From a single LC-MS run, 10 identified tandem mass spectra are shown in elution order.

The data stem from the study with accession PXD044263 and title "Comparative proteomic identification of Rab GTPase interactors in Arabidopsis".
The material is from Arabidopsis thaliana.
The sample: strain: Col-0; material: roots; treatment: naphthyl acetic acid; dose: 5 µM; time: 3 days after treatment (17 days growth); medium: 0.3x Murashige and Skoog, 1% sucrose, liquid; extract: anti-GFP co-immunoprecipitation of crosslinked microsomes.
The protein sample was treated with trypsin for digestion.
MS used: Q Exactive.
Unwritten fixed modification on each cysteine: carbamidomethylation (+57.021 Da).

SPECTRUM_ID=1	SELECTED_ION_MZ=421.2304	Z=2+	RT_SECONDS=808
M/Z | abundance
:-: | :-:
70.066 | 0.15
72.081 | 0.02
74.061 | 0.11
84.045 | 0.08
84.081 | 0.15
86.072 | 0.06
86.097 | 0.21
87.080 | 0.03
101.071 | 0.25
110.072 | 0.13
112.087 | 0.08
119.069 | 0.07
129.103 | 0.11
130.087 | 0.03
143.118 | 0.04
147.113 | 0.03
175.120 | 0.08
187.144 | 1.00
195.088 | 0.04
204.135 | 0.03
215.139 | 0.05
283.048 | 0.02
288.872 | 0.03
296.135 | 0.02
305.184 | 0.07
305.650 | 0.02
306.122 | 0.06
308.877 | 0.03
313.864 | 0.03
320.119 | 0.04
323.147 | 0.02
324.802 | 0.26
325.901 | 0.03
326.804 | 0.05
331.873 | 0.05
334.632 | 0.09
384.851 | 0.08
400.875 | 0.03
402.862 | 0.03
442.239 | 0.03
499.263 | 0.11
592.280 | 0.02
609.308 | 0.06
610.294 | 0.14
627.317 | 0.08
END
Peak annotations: 147.113 -> y1 +K; 204.135 -> y2 +G; 305.184 -> y3 +T; 442.239 -> y4 +H; 499.263 -> y5 +G; 627.317 -> y6 +Q; 215.139 -> b2 +TL; 129.103 -> y1-18; 130.087 -> y1-17; 609.308 -> y6-18; 610.294 -> y6-17; 305.650 -> y6-17^2+; 74.061 -> a1; 187.144 -> a2; 195.088 -> internal GH; 296.135 -> internal GHT; 323.147 -> internal QGH; 84.045 -> imm Q-17; 84.081 -> imm K-17; 86.097 -> imm L/I; 101.071 -> imm Q; 110.072 -> imm H
Candidate sequences: {"TLQGHTGK": "almost certain, 99%"}
Cleavages seen: 6 of 7
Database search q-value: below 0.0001
Measured neutral mass: 840.446 Da
Stretches of unproven order: T1-L2

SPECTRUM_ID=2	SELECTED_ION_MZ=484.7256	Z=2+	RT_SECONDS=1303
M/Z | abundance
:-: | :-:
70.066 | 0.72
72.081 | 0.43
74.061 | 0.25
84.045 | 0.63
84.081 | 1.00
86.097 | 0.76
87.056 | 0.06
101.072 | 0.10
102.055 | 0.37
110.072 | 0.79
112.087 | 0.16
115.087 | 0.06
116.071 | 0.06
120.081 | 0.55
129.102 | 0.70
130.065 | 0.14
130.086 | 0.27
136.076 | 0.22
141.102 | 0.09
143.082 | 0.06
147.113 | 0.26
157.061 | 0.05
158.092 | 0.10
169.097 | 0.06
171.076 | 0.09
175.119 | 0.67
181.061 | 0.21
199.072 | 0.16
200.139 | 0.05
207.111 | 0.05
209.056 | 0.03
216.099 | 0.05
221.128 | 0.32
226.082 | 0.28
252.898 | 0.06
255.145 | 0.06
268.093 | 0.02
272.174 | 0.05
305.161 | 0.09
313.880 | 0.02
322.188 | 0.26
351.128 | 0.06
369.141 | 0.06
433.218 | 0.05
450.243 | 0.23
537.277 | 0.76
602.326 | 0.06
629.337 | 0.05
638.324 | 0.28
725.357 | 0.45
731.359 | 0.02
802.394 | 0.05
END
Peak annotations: 175.119 -> y1 +R; 322.188 -> y2 +F; 450.243 -> y3 +Q; 537.277 -> y4 +S; 638.324 -> y5 +T; 725.357 -> y6 +S; 158.092 -> y1-17; 305.161 -> y2-17; 433.218 -> y3-17; 226.082 -> b2-18; 102.055 -> a1; 216.099 -> a2; 74.061 -> imm T; 84.045 -> imm E-18; 87.056 -> imm N; 101.072 -> imm Q; 112.087 -> imm R-17; 120.081 -> imm F
Candidate sequences: {"ENSTSQFR": "almost certain, 99%"}
Cleavages seen: 6 of 7
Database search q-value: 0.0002
Measured neutral mass: 967.437 Da
Stretches of unproven order: E1-N2

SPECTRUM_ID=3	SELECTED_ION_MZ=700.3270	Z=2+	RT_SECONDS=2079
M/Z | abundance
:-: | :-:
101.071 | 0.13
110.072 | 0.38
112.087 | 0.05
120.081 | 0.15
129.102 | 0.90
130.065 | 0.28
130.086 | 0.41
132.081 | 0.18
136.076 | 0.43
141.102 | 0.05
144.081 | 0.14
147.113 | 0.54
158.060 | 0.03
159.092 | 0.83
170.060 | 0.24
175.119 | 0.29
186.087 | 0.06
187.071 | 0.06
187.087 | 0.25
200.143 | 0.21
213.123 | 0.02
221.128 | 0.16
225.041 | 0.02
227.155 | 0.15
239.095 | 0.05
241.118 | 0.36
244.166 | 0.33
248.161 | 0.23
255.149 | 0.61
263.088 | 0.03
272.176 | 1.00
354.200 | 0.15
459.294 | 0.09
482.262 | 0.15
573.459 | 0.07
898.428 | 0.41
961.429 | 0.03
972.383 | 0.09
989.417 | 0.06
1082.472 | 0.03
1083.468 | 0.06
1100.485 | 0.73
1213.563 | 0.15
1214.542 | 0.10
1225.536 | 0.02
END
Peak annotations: 147.113 -> y1 +K; 248.161 -> y2 +T; 898.428 -> y7; 1100.485 -> y9 +SD; 1213.563 -> y10 +I; 989.417 -> b8; 129.102 -> y1-18; 130.086 -> y1-17; 1082.472 -> y9-18; 1083.468 -> y9-17; 272.176 -> a2; 112.087 -> imm R-17; 136.076 -> imm Y; 159.092 -> imm W
Candidate sequences: {"WISDSRDEYTK": "almost certain, 99%"}
Cleavages seen: 6 of 10
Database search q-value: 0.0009
Measured neutral mass: 1398.639 Da
Stretches of unproven order: S3-D4, S5-E8

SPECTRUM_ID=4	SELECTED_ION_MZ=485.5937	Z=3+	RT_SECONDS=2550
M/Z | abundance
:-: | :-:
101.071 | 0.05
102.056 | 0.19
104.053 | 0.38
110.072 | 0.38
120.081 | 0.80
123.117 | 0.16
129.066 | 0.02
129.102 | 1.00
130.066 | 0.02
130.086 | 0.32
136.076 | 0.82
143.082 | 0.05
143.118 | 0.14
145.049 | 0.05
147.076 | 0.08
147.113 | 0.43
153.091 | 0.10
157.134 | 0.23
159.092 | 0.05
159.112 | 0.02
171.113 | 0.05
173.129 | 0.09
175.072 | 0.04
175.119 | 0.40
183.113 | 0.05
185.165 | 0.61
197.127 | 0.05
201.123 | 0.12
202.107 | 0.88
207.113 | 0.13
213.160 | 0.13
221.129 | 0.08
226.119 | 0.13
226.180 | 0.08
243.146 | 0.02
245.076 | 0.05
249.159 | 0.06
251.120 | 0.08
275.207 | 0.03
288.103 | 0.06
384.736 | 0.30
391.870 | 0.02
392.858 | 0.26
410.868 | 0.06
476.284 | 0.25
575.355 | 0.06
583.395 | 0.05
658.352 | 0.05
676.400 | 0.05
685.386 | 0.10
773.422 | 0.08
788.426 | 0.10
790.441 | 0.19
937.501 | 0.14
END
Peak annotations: 147.113 -> y1 +K; 275.207 -> y2 +K; 476.284 -> y4 +SN; 575.355 -> y5 +V; 676.400 -> y6 +T; 790.441 -> y7 +N; 937.501 -> y8 +F; 213.160 -> b2 +IV; 129.102 -> y1-18; 130.086 -> y1-17; 773.422 -> y7-17; 185.165 -> a2; 104.053 -> imm M; 120.081 -> imm F
Candidate sequences: {"IVSSMFNTVSNKK": "almost certain, 99%"}
Cleavages seen: 8 of 12
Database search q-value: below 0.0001
Measured neutral mass: 1453.759 Da
Stretches of unproven order: I1-V2, S3-M5, S10-N11

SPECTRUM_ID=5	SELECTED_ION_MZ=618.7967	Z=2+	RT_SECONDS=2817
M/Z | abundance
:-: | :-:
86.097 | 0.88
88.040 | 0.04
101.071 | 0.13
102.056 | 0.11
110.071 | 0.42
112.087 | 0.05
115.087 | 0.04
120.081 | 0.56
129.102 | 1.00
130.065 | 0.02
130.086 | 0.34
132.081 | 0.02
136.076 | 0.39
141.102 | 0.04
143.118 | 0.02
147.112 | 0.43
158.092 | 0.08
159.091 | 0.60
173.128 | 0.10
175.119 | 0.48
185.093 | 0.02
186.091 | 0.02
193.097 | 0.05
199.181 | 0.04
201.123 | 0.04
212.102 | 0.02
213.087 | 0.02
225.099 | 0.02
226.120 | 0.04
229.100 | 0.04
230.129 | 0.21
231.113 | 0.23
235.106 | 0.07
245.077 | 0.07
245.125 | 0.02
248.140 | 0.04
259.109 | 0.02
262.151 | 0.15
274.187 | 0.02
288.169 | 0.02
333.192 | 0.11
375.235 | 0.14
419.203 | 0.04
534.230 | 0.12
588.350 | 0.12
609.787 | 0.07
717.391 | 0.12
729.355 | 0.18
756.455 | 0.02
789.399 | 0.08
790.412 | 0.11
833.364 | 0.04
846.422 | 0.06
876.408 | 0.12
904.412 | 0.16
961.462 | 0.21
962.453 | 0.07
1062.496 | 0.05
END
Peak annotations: 175.119 -> y1 +R; 262.151 -> y2 +S; 375.235 -> y3 +L; 588.350 -> y5 +NV; 717.391 -> y6 +E; 846.422 -> y7 +E; 961.462 -> y8 +D; 158.092 -> y1-17; 245.125 -> y2-17; 259.109 -> b2-17; 101.071 -> a1; 248.140 -> a2; 609.787 -> prec-18^2+; 86.097 -> imm L/I; 88.040 -> imm D; 102.056 -> imm E; 112.087 -> imm R-17; 120.081 -> imm F
Candidate sequences: {"QFDEENVLSR": "almost certain, 99%"}
Cleavages seen: 7 of 9
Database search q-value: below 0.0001
Measured neutral mass: 1235.579 Da
Stretches of unproven order: Q1-F2, N6-V7

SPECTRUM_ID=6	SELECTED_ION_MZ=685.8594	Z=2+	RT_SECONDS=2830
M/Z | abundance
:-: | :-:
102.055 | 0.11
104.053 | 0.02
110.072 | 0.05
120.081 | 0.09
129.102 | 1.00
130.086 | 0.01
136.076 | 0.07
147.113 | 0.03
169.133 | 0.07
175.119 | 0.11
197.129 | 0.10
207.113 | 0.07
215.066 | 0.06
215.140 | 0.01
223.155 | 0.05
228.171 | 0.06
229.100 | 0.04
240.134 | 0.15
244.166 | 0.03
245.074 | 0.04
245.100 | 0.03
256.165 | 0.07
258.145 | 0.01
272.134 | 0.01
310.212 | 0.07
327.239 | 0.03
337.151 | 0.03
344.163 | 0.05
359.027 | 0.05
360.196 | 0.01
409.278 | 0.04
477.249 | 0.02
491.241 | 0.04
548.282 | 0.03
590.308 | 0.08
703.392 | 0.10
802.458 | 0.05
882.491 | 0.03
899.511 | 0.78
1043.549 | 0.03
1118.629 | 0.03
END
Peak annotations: 175.119 -> y1 +R; 360.196 -> y3 +AN; 491.241 -> y4 +M; 590.308 -> y5 +V; 703.392 -> y6 +I; 802.458 -> y7 +V; 899.511 -> y8 +P; 215.066 -> b2 +[Acetyl]-GD; 272.134 -> y2-17; 882.491 -> y8-17; 310.212 -> internal PVI; 409.278 -> internal PVIV; 102.055 -> imm E; 104.053 -> imm M
Candidate sequences: {"[Acetyl]-GDEKPVIVMANR": "almost certain, 99%"}
Cleavages seen: 8 of 11
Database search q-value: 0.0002
Measured neutral mass: 1369.704 Da
Stretches of unproven order: G1-D2, E3-K4, A10-N11

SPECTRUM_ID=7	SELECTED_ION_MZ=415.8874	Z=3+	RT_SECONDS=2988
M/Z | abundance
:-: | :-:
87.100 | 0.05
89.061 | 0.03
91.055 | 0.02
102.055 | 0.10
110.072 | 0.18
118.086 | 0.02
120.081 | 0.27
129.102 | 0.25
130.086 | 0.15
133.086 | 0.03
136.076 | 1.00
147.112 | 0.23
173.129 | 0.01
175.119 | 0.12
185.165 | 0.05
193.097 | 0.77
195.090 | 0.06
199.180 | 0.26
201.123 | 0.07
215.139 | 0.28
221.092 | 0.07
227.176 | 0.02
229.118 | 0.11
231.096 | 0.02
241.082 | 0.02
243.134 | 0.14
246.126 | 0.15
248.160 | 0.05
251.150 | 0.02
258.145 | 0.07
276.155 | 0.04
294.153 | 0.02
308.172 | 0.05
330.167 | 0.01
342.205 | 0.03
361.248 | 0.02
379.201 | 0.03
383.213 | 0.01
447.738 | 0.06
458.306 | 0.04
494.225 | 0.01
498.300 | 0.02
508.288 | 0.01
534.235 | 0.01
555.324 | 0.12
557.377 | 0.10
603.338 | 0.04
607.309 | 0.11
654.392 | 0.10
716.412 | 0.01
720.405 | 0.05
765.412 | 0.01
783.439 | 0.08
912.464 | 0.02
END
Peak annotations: 147.112 -> y1 +K; 248.160 -> y2 +T; 361.248 -> y3 +L; 498.300 -> y4 +H; 555.324 -> y5 +G; 654.392 -> y6 +V; 783.439 -> y7 +E; 912.464 -> y8 +E; 221.092 -> b2 +GY; 129.102 -> y1-18; 130.086 -> y1-17; 765.412 -> y7-18; 383.213 -> y7-18^2+; 447.738 -> y8-18^2+; 193.097 -> a2; 201.123 -> internal EV-28; 215.139 -> internal LT; 229.118 -> internal EV; 243.134 -> internal LE; 251.150 -> internal HL; 294.153 -> internal VGH; 308.172 -> internal GHL; 102.055 -> imm E; 110.072 -> imm H; 136.076 -> imm Y
Candidate sequences: {"GYLEEVGHLTK": "almost certain, 99%"}
Cleavages seen: 9 of 10
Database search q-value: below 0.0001
Measured neutral mass: 1244.640 Da
Stretches of unproven order: G1-Y2

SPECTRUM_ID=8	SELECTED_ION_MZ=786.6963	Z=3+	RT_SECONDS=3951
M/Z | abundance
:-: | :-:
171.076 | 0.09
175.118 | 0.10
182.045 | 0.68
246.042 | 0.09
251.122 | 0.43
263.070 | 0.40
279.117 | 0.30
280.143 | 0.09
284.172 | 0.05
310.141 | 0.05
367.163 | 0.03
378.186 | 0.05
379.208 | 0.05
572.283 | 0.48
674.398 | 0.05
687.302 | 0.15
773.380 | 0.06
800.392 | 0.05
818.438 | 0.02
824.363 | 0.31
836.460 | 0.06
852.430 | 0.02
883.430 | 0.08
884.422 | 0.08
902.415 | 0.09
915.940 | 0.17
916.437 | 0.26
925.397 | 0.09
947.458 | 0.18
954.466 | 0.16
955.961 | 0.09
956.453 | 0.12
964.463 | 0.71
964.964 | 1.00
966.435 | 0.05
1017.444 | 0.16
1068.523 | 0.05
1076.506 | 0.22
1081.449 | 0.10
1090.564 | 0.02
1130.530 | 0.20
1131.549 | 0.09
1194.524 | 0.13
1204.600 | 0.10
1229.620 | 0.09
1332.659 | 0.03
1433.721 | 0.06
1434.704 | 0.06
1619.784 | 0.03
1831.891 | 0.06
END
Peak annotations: 175.118 -> y1 +R; 572.283 -> y4 +SYF; 687.302 -> y5 +D; 800.392 -> y6 +I; 947.458 -> y7 +F; 1076.506 -> y8 +E; 1204.600 -> y9 +K; 1332.659 -> y10 +Q; 1433.721 -> y11 +T; 915.940 -> y15^2+; 964.463 -> y16^2+ +P; 263.070 -> b2 +DM[Oxidation]; 955.961 -> y16-17^2+; 367.163 -> b4-64; 310.141 -> internal PPD; 916.437 -> y15^2+ iso1; 964.964 -> y16^2+ iso1
Candidate sequences: {"DM[Oxidation]PAPPDGQTQKEFIDSYFR": "almost certain, 99%"}
Cleavages seen: 12 of 19
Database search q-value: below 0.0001
Measured neutral mass: 2357.067 Da
Stretches of unproven order: D1-M2, P3-A4, P6-Q9, S17-F19

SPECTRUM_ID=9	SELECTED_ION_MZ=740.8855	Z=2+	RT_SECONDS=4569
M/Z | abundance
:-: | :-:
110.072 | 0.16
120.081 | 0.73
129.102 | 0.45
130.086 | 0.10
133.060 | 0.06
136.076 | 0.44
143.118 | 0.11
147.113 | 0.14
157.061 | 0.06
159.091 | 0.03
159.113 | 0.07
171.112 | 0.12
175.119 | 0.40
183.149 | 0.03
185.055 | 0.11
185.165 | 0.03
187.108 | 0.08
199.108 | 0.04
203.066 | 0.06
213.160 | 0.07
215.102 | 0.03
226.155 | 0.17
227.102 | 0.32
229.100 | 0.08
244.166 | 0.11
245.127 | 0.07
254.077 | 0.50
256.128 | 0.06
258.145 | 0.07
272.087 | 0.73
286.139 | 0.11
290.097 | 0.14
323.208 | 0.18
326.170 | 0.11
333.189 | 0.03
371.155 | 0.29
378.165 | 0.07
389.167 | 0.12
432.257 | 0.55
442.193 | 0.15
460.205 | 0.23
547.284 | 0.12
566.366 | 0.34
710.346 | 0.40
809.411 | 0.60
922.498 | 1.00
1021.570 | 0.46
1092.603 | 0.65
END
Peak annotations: 175.119 -> y1 +R; 333.189 -> y3 +AS; 432.257 -> y4 +V; 547.284 -> y5 +D; 710.346 -> y6 +Y; 809.411 -> y7 +V; 922.498 -> y8 +I; 1021.570 -> y9 +V; 1092.603 -> y10 +A; 203.066 -> b2 +DS; 290.097 -> b3 +S; 389.167 -> b4 +V; 460.205 -> b5 +A; 245.127 -> y2-17; 185.055 -> b2-18; 272.087 -> b3-18; 371.155 -> b4-18; 442.193 -> b5-18; 143.118 -> internal VA-28; 159.113 -> internal SV-28; 171.112 -> internal VA; 185.165 -> internal VI-28; 187.108 -> internal SV; 213.160 -> internal VI; 215.102 -> internal DV; 258.145 -> internal SVA; 286.139 -> internal DVA; 378.165 -> internal VYD; 136.076 -> imm Y
Candidate sequences: {"DSSVAVIVYDVASR": "almost certain, 99%"}
Cleavages seen: 11 of 13
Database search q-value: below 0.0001
Measured neutral mass: 1479.756 Da
Stretches of unproven order: D1-S2, A12-S13

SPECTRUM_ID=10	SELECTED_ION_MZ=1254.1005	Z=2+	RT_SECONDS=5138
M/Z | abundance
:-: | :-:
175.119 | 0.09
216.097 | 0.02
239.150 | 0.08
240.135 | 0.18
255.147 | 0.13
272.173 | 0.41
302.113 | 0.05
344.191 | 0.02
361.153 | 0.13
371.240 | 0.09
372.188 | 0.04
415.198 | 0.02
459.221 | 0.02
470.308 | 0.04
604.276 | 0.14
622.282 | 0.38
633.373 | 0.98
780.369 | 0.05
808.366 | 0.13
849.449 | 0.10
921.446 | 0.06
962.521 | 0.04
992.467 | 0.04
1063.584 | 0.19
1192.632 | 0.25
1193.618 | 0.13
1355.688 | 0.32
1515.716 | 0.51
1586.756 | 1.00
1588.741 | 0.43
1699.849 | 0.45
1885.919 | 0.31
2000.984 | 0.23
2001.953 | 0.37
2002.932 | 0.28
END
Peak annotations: 175.119 -> y1 +R; 272.173 -> y2 +P; 371.240 -> y3 +V; 470.308 -> y4 +V; 633.373 -> y5 +Y; 849.449 -> y7 +TD; 962.521 -> y8 +L; 1063.584 -> y9 +T; 1192.632 -> y10 +E; 1355.688 -> y11 +Y; 1515.716 -> y12 +C; 1586.756 -> y13 +A; 1699.849 -> y14 +L; 1885.919 -> y15 +W; 622.282 -> b5; 808.366 -> b6 +W; 921.446 -> b7 +L; 255.147 -> y2-17; 361.153 -> b3-18; 604.276 -> b5-18; 780.369 -> a6; 216.097 -> internal SQ; 302.113 -> internal DW; 344.191 -> internal SQK; 372.188 -> internal QKD; 415.198 -> internal DWL; 459.221 -> internal SQKD
Candidate sequences: {"YSQKDWLACYETLTDYVVPR": "almost certain, 99%"}
Cleavages seen: 14 of 19
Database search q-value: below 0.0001
Measured neutral mass: 2506.186 Da
Stretches of unproven order: Y1-D5, T14-D15